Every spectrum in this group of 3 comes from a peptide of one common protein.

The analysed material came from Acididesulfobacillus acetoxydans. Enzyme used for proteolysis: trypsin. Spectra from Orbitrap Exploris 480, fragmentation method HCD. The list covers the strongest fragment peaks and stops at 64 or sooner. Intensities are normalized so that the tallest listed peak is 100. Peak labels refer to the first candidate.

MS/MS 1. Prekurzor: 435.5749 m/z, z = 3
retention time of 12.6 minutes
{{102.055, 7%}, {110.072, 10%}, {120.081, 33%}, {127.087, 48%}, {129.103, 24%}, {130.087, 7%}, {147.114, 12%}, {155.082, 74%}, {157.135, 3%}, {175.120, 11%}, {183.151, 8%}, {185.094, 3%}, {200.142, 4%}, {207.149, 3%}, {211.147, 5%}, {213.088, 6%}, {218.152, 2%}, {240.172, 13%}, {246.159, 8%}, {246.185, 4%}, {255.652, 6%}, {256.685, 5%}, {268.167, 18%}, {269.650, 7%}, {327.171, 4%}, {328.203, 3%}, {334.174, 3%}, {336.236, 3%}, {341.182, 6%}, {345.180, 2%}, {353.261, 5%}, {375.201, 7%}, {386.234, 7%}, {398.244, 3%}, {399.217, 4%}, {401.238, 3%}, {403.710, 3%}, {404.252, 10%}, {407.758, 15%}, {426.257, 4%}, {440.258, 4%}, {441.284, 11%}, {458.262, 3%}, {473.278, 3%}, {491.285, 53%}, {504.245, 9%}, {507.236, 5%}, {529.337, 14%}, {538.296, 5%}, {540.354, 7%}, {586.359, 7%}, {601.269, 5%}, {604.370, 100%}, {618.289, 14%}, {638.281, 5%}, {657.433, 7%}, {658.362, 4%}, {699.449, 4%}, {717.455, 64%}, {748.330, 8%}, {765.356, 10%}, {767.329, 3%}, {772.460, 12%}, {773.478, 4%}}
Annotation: y1 at 175.12, y2 at 246.16, y3 at 375.20, y4 at 504.25, y5 at 618.29, y6 at 765.36, b2 at 200.14, b3 at 328.20, b4 at 441.28, b5 at 540.35, b7 2+ at 401.24, y5-NH3 at 601.27, y6-NH3 at 748.33, immonium E at 102.06, immonium F at 120.08
Suggested sequence: AKQIVFNEEAR
Confidence: 99%
Probably co-isolated: GPILSGTVK (2+), giving y1 at 147.11, b2 at 155.08, y2 at 246.19, b3 at 268.17, y4 at 404.25, y5 at 491.29, y6 at 604.37, y7 at 717.46

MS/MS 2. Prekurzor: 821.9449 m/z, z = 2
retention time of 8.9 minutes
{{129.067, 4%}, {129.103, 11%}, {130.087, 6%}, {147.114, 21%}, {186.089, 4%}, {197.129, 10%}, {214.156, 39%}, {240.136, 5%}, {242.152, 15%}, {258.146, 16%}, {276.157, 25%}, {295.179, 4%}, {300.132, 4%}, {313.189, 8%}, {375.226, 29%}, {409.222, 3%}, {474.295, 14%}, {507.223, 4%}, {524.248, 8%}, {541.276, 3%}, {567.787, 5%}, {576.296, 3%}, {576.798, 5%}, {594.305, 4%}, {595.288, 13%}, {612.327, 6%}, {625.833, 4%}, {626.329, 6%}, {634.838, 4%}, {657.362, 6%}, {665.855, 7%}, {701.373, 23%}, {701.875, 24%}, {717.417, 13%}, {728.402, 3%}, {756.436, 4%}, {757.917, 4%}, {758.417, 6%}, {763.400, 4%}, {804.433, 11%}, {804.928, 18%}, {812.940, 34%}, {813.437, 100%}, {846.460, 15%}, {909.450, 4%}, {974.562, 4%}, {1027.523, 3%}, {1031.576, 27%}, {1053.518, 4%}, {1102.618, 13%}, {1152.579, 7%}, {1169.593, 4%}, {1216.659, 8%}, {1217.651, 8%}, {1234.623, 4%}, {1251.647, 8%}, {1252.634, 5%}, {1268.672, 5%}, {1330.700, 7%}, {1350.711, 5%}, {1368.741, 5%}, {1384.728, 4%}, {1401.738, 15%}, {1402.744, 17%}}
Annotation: y1 at 147.11, y2 at 276.16, y3 at 375.23, y4 at 474.30, y7 at 717.42, y8 at 846.46, y9 at 974.56, y10 at 1031.58, y11 at 1102.62, y12 at 1216.66, y13 at 1330.70, y13 2+ at 665.86, y14 at 1401.74, y14 2+ at 701.37, y15 2+ at 757.92, b2 at 242.15, b3 at 313.19, b5 at 541.28, b12 at 1169.59, b13 at 1268.67, b13 2+ at 634.84, y1-H2O at 129.10, y1-NH3 at 130.09, y2-H2O at 258.15, b3-H2O at 295.18, b4-H2O at 409.22, b5-NH3 at 524.25, b6-H2O at 594.31, b6-NH3 at 595.29, b9-NH3 at 909.45, b12-NH3 at 1152.58, b12-H2O 2+ at 576.30, b13-NH3 at 1251.65, b13-H2O 2+ at 625.83, b13-NH3 2+ at 626.33, b14-NH3 at 1350.71, a2 at 214.16, p-H2O 2+ at 812.94, p-NH3 2+ at 813.44, internal AG at 129.07, internal AN at 186.09, internal ANN at 300.13, b12-H2O 2+ M+1 at 576.80, y14 2+ M+1 at 701.88, y15 2+ M+1 at 758.42, y14 M+1 at 1402.74
Suggested sequence: QIANNAGKEGSVVVEK
Confidence: 99%

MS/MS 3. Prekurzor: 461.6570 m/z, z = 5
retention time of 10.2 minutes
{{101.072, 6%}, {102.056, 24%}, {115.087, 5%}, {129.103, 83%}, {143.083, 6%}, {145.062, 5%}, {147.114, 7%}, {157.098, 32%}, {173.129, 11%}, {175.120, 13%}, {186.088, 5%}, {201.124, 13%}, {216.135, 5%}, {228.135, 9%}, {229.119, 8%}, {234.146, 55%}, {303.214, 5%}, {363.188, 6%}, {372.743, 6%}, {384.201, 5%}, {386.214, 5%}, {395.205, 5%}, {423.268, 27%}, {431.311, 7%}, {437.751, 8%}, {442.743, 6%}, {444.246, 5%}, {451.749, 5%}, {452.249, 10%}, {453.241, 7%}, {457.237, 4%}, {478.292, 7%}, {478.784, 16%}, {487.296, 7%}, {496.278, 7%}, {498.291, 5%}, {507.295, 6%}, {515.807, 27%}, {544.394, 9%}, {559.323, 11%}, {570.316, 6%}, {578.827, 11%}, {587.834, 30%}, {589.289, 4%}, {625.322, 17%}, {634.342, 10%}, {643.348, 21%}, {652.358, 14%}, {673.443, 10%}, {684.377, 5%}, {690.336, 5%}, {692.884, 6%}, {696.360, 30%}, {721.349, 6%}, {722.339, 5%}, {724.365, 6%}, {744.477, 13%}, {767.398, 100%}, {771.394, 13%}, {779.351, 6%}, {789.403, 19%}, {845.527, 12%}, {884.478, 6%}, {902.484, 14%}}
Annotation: y1 at 175.12, y2 at 303.21, y3 at 431.31, y4 at 544.39, y5 at 673.44, y6 at 744.48, y6 2+ at 372.74, y7 at 845.53, y7 2+ at 423.27, y8 2+ at 487.30, y9 2+ at 515.81, y10 2+ at 559.32, y11 2+ at 587.83, y12 2+ at 652.36, b2 at 201.12, b7 at 789.40, b7 2+ at 395.21, b8 at 902.48, b8 2+ at 451.75, y8-H2O 2+ at 478.29, y8-NH3 2+ at 478.78, y9-NH3 2+ at 507.30, y11-H2O 2+ at 578.83, y12-H2O 2+ at 643.35, y13-H2O 2+ at 692.88, b7-H2O at 771.39, b8-H2O at 884.48, b8-H2O 2+ at 442.74, a2 at 173.13, internal GS at 145.06, internal GQ at 186.09, internal VE at 229.12, immonium Q at 101.07, immonium E at 102.06
Suggested sequence: VTKEETTIVEGSGQTAEIKKR
Confidence: 99%
Probably co-isolated: GVAAEYVSK (2+), giving y1 at 147.11, b2 at 157.10, b3 at 228.14, y2 at 234.15, y4 at 496.28, y5 at 625.32, y6 at 696.36, y7 at 767.40

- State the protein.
  Chaperonin GroEL (groEL, A0A8S0XW11).

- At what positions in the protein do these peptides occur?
  AKQIVFNEEAR (2-12), VTKEETTIVEGSGQTAEIKKR (323-343), QIANNAGKEGSVVVEK (450-465).

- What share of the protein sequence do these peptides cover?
  Of the 546 residues in the protein, the peptides cover 48, or 9%.